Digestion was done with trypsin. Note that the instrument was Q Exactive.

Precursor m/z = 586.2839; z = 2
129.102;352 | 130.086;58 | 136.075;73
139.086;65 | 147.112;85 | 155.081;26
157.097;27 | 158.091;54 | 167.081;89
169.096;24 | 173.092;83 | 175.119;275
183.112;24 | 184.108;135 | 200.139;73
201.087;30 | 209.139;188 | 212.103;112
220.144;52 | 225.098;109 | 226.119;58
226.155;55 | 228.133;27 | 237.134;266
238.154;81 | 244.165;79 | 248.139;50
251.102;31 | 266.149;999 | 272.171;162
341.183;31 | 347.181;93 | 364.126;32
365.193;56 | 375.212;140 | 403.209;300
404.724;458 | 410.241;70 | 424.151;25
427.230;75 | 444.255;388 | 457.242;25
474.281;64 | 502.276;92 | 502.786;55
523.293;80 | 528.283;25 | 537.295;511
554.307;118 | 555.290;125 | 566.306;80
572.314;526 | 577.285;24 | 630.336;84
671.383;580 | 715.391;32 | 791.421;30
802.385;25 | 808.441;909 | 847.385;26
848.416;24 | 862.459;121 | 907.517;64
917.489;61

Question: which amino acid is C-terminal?
That is arginine (R).

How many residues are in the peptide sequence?
Number of residues: 10.

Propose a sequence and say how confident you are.
1. S[Phospho]PVHVQPTAR: 99%

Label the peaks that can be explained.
[(155.081, "internal TA-H2O"), (158.091, "y1-NH3"), (167.081, "b2-H3PO4"), (173.092, "internal TA"), (175.119, "y1"), (200.139, "internal VQ-CO"), (209.139, "internal VH-CO"), (226.119, "internal QP"), (228.133, "internal VQ"), (237.134, "internal VH"), (266.149, "b3-H3PO4"), (364.126, "b3"), (365.193, "internal HVQ"), (403.209, "b4-H3PO4"), (404.724, "y7 2+"), (427.230, "y4-NH3"), (444.255, "y4"), (502.276, "b5-H3PO4"), (502.786, "y9 2+"), (537.295, "p-H3PO4 2+"), (554.307, "y5-H2O"), (555.290, "y5-NH3"), (572.314, "y5"), (630.336, "b6-H3PO4"), (671.383, "y6"), (791.421, "y7-NH3"), (808.441, "y7"), (907.517, "y8")]

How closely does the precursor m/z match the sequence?
With a calculated m/z of 586.2846, the error comes to -1.2 ppm.